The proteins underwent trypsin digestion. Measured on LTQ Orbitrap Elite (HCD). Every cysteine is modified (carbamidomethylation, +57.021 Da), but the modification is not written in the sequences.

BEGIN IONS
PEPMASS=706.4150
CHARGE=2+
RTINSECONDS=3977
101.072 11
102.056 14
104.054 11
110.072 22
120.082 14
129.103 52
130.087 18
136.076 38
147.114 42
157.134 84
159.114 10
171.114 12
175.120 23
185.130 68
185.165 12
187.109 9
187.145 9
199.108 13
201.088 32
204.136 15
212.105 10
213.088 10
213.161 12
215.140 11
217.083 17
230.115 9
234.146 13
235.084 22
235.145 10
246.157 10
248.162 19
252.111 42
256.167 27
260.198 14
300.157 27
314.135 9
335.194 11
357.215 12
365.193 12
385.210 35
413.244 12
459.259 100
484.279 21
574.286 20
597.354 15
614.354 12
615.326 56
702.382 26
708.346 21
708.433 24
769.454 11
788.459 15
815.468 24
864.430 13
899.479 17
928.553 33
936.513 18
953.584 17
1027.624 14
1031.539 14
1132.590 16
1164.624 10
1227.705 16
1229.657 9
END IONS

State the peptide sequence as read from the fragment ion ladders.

A precursor at m/z 706.4150 with charge 2+ means a neutral mass of 1410.815 Da.

The y ladder begins at 19.018 (water plus a proton) and is read from the C-terminus:
y1 147.114: +128.096 = K
y2 248.162: +101.048 = T
y4 459.259: +211.097 = maybe N + P; order not shown
y5 574.286: +115.027 = D
y6 702.382: +128.096 = K
y7 815.468: +113.086 = L/I
y8 928.553: +113.085 = L/I
y9 1027.624: +99.071 = V
y11 1227.705: +200.081 = maybe A + E; order not shown
Final y -> MH+: 184.12 = maybe A + L/I; order not shown

Reading from the N-terminal end, the b series starts at a proton (1.007):
b2 185.130: +184.123 = maybe A + L/I; order not shown
b3 256.167: +71.037 = A
b4 385.210: +129.043 = E
b5 484.279: +99.069 = V

The steps fix (184.123 Da)AEVLLKD(211.097 Da)TK, where a mass stands for residues that they leave open. I and L are not distinguished.

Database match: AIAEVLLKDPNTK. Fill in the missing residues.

The gap of 184.123 is AI, calculated 184.121.
The gap of 211.097 is PN, calculated 211.096.
Whole peptide: calculated 1410.808 Da, measured 1410.815.

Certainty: very high, 99%
Peak labels: Imm-E 102.06, y1-H2O 129.10, y1-NH3 130.09, y1 147.11, a2 157.13, b2 185.13, internal VL-CO 185.17, internal AE 201.09, internal PN 212.11, internal DP 213.09, internal VL 213.16, y2 248.16, b3 256.17, internal AEV 300.16, a4 357.22, b4 385.21, internal IAEV 413.24, y4 459.26, b5 484.28, y5 574.29, y11++ 614.35, y6 702.38, y7 815.47, y8 928.55, y9 1027.62, y11 1227.71